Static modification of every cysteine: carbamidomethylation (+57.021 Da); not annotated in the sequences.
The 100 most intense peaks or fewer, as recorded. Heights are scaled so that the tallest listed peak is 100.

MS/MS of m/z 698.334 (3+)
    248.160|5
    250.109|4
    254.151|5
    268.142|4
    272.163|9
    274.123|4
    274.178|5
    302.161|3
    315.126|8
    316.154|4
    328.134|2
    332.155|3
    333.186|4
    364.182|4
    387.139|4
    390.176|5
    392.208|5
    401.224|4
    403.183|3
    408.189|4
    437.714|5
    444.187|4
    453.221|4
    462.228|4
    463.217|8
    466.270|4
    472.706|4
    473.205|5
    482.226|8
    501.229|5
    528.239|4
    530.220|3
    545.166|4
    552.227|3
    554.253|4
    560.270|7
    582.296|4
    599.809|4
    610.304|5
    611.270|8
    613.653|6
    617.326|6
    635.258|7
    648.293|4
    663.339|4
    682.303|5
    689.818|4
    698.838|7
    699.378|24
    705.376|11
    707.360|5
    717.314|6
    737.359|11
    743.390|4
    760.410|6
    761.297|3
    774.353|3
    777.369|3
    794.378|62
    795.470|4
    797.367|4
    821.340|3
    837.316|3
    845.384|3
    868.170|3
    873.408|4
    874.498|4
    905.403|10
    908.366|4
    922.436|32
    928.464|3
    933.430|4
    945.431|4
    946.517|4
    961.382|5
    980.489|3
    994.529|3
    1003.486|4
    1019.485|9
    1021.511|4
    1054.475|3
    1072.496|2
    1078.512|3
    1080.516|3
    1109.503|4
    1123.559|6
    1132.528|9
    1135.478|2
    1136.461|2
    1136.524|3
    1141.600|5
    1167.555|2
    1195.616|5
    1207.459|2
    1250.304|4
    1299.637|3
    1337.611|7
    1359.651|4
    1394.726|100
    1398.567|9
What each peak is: y6-NH3++ at 332.16, y3 at 333.19, y4 at 462.23, b4-H2O at 482.23, b5-H2O at 611.27, y7 at 737.36, y8 at 794.38, y16++ at 797.37, y9-NH3 at 905.40, y9 at 922.44, y10-H2O at 1003.49, y10 at 1021.51, b10-H2O at 1054.48, b10 at 1072.50, y11 at 1078.51, y12-NH3 at 1132.53, y14-H2O at 1359.65
Putative IDs:
* QEELESVEAGVQGGAFEGTR: 0.90
Modifications: none
Molecular formula: C87H137N25O35
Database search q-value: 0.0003

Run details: This sample is of Mus musculus origin. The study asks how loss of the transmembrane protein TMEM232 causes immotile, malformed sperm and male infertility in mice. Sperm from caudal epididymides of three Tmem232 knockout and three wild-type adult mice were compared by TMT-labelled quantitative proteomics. Sample conditions: material: sperm from caudal epididymis; time: 8 weeks old; multiplexed genotypes: Tmem232 knockout and wild type. The enzyme used for digestion was trypsin. Spectra from timsTOF Pro. Fragment peaks have been charge-reduced to 1+ wherever their charge could be determined.